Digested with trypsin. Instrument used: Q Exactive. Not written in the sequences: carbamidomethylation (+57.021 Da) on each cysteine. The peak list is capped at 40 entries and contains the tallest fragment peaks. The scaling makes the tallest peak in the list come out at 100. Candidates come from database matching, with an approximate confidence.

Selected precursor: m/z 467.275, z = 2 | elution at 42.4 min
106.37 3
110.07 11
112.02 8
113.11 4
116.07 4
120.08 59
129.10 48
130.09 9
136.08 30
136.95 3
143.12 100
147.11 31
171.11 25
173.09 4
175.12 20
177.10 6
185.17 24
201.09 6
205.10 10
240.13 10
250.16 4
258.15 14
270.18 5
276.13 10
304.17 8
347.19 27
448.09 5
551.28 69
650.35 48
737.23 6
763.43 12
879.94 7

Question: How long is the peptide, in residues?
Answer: Length: 9 residues.

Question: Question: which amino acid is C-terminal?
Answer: Lysine (K)

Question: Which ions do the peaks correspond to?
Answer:
147.11  y1 +K
347.19  y3 +AE
551.28  y5 +GF
650.35  y6 +V
763.43  y7 +I
171.11  b2 +GI
129.10  y1-H2O
130.09  y1-NH3
258.15  y2-H2O
143.12  a2
173.09  int. AE-CO
177.10  int. GF-CO
201.09  int. AE
205.10  int. GF
270.18  int. IVG
276.13  int. GFA
304.17  int. VGF
120.08  immonium F

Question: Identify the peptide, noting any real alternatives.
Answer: GIIVGFAEK
Probability: 99%

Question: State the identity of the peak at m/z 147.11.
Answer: m/z: 147.11 | Ion: y1 | Description: the last residue (K), charge 1+

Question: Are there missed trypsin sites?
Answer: None were missed.

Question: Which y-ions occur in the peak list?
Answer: y1, y3, y5, y6 and y7.